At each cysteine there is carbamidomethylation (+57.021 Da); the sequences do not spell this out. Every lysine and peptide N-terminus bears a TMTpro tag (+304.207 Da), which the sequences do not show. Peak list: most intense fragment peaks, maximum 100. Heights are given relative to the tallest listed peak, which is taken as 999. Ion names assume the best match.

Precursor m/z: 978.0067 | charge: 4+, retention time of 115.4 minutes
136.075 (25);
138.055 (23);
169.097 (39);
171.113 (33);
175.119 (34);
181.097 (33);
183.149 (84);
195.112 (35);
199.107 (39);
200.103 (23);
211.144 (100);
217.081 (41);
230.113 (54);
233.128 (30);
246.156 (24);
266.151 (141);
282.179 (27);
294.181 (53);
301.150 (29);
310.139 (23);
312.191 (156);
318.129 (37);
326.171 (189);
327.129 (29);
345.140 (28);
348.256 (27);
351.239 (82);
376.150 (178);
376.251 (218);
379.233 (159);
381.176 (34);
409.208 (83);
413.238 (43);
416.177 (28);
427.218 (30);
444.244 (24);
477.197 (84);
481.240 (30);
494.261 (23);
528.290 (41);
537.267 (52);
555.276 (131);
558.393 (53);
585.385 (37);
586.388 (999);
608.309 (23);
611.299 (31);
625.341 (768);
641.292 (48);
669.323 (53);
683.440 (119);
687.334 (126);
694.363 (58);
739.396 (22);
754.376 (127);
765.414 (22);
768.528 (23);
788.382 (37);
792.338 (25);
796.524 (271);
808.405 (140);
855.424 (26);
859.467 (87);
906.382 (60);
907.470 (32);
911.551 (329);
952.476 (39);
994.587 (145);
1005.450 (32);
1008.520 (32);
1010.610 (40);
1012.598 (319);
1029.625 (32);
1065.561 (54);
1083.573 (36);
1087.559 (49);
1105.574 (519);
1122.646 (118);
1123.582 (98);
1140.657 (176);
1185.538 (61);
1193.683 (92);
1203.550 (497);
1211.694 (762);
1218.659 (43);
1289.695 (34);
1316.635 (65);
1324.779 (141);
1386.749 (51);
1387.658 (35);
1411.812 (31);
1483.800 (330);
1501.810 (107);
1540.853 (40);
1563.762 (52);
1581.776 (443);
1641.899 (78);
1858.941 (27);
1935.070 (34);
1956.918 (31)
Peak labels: 175.119 is y1; 246.156 is y2; 528.290 is y5; 625.341 is y6; 792.338 is y7; 906.382 is y8; 1005.450 is y9; 1203.550 is y11; 1316.635 is y12; 1387.658 is y13; 1581.776 is y15; 1956.918 is y18; 376.251 is b1; 586.388 is b3; 683.440 is b4; 796.524 is b5; 911.551 is b6; 1012.598 is b7; 1140.657 is b8; 1211.694 is b9; 1324.779 is b10; 1411.812 is b11; 1540.853 is b12; 1641.899 is b13; 608.309 is y6-NH3; 694.363 is y7-H3PO4; 808.405 is y8-H3PO4; 907.470 is y9-H3PO4; 1008.520 is y10-H3PO4; 1105.574 is y11-H3PO4; 1185.538 is y11-H2O; 1218.659 is y12-H3PO4; 1289.695 is y13-H3PO4; 1386.749 is y14-H3PO4; 1483.800 is y15-H3PO4; 1563.762 is y15-H2O; 1858.941 is y18-H3PO4; 994.587 is b7-H2O; 1122.646 is b8-H2O; 1193.683 is b9-H2O; 1935.070 is b16-H2O; 348.256 is a1; 558.393 is a3; 768.528 is a5; 169.097 is int(PA); 171.113 is int(TP-CO); 181.097 is int(TP-H2O); 183.149 is int(PL-CO); 195.112 is int(PP); 199.107 is int(TP); 200.103 is int(QA); 211.144 is int(PL); 217.081 is int(DT); 230.113 is int(TQ); 266.151 is int(PPA); 282.179 is int(PAL); 294.181 is int(TPL-H2O); 301.150 is int(TQA); 310.139 is int(DPP); 312.191 is int(TPL); 318.129 is int(SET); 326.171 is int(PLD); 327.129 is int(DTQ-H2O); 345.140 is int(DTQ); 376.150 is int(PYD); 379.233 is int(PPAL); 381.176 is int(DPPA); 413.238 is int(TPLT); 416.177 is int(DTQA); 427.218 is int(PLDT); 477.197 is int(TPYD); 555.276 is int(PLDTQ); 641.292 is int(PYDPPA); 687.334 is int(PLTPYD); 136.075 is imm(Y)
Match: APLPLDTQALSETPLTPYDPPALPTVNS(ph)PPGQAR (99%)
Modified residues: phosphorylation on S28 | Calculated mass: 3907.9933 Da | Mass error: +1.1 ppm | Intensity explained: 88% | Cleavages seen: 24 of 33 | Protein: Rho guanine nucleotide exchange factor 25 (Arhgef25, Q6P720) | Position in protein: 537-570 | Species: Rattus norvegicus | Neutral mass: 3907.998 Da | Order taken from the database: P2-L3, P14-T16, P17-D19, P24-T25, P30-Q32

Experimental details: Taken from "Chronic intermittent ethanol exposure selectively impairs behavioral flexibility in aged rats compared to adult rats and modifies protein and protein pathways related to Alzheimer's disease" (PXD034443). Species sampled: Rattus norvegicus. Conditions of this sample: material: hippocampus; time: aged (70 weeks old at start); extract: phosphopeptide enrichment; tmt mix: ethanol gavage and water gavage rats; fraction: 5. Protease for the digest: trypsin. Measurements were performed with Q Exactive HF as the instrument.